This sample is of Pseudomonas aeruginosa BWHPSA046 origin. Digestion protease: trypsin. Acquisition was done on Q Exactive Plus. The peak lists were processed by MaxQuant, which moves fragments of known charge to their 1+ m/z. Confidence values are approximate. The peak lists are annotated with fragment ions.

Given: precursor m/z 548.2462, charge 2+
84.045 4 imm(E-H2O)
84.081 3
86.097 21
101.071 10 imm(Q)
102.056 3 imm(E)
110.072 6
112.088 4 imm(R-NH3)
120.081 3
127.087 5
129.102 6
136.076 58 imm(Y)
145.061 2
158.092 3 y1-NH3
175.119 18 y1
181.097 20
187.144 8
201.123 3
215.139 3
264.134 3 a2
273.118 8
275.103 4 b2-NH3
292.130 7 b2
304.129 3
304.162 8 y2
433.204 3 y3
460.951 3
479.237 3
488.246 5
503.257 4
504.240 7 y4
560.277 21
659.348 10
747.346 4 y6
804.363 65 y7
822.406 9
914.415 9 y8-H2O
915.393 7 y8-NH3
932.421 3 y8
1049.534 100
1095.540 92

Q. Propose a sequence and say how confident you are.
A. YQGGWAEER
Estimated confidence: 99%

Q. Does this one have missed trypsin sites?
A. The peptide contains none.